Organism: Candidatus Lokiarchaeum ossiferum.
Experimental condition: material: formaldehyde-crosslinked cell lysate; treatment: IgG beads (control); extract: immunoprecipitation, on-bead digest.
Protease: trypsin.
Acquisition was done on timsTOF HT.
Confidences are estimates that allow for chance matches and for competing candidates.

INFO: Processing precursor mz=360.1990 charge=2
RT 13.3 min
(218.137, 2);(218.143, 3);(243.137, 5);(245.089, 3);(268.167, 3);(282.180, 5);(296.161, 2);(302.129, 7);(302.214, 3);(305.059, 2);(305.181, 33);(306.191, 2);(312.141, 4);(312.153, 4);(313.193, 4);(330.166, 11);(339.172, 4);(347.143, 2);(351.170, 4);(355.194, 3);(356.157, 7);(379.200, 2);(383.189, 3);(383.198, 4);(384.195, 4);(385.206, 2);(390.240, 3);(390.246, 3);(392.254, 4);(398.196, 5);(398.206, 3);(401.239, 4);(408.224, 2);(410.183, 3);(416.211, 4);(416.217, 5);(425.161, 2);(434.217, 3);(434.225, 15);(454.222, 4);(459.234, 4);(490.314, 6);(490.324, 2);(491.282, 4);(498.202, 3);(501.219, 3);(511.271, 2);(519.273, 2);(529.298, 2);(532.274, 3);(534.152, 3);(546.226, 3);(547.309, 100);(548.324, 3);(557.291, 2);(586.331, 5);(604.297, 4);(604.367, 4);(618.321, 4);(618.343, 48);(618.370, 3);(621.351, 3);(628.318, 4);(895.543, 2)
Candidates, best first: {"TALESAK": "95%"}
PTMs: none | Chemical formula: C30H54N8O12 | Theoretical neutral mass: 718.3861 Da | Backbone bonds with an ion: 4 of 6 | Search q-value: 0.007
Peak annotations: b3-H2O = 268.167, y3 = 305.181, internal-LES-H2O = 312.153, internal-LES = 330.166, y4-H2O = 416.217, y4 = 434.225, y5-H2O = 529.298, y5 = 547.309, y6 = 618.343